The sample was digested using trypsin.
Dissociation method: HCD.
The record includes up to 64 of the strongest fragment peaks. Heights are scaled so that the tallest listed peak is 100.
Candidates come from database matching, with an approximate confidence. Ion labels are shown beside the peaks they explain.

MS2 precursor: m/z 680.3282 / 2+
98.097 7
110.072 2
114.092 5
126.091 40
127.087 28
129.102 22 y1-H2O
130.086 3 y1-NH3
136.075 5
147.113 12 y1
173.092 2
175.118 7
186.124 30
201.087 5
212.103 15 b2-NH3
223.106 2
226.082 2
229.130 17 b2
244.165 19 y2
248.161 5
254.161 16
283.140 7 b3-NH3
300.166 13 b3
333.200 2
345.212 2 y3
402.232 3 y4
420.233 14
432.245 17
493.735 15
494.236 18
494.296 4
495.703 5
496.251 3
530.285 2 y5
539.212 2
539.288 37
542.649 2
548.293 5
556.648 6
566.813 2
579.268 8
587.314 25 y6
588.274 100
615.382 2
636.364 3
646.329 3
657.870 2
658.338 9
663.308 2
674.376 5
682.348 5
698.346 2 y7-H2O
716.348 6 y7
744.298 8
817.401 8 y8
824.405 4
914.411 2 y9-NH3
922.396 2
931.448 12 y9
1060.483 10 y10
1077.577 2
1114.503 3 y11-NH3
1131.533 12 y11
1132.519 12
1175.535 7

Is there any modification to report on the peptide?
Yes, it has carbamylation on the N-terminus.

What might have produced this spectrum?
[+43.0058]-GKAENTEGQGTPK [98%]

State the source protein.
DnaJ homolog subfamily C member 17 (DNAJC17, Q9NVM6), residues 160 to 172.